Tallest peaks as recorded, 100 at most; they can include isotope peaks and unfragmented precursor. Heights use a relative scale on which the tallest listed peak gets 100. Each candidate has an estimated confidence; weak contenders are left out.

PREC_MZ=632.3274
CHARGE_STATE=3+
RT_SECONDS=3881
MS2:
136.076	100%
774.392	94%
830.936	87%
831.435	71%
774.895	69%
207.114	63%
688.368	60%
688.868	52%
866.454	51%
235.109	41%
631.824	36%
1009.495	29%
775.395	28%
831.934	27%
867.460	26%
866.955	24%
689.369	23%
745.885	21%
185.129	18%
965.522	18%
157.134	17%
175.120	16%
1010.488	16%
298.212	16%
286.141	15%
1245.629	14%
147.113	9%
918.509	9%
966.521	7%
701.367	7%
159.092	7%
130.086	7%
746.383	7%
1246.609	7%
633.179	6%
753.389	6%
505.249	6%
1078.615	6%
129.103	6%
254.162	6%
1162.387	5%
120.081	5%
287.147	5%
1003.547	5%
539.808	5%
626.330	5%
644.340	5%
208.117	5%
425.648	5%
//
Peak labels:
* 136.076 = immonium Y
* 774.392 = y13^2+
* 830.936 = y14^2+
* 831.435 = y14^2+ isotope
* 774.895 = y13^2+ isotope
* 207.114 = a2
* 688.368 = y11^2+
* 688.868 = y11^2+ isotope
* 866.454 = y15^2+
* 235.109 = b2
* 1009.495 = y8
* 775.395 = y13^2+ 2nd isotope
* 831.934 = y14^2+ 2nd isotope
* 867.460 = y15^2+ 2nd isotope
* 866.955 = y15^2+ isotope
* 689.369 = y11^2+ 2nd isotope
* 745.885 = y12^2+
* 185.129 = int(AI)
* 965.522 = b9-H2O
* 157.134 = int(AI-CO)
* 175.120 = y1
* 286.141 = int(IGD)
* 1245.629 = y10-NH3
* 966.521 = b9-H2O isotope
* 159.092 = immonium W
* 746.383 = y12^2+ isotope
* 505.249 = y8^2+
* 254.162 = int(PR)
* 120.081 = immonium F
* 287.147 = int(IGD) isotope
* 626.330 = precursor-H2O^3+
* 208.117 = a2 isotope
Peptide: YAIGDIPRPPYWSGFR (90%)
Calculated monoisotopic mass: 1893.9526 Da; Bond coverage: 7 of 15; Protein: Pyridoxine/pyridoxamine 5'-phosphate oxidase (pdxH, Q57EU9); Location: 155-170; Observed mass: 1893.960 Da; Stretches of unproven order: I6-R8, P9-F15

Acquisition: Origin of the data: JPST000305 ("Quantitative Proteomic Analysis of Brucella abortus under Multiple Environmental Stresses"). Biological source: Brucella abortus. Cells were washed, sonicated in lysis buffer, then proteins were reduced, alkylated and trypsin-digested in solution. Nano-LC C18, 195 min gradient, Q Exactive HF, data-dependent top-15 HCD, label-free quantification with Proteome Discoverer/SEQUEST. Experimental condition: strain: 104-M; material: cells. Digestion of the proteins employed trypsin.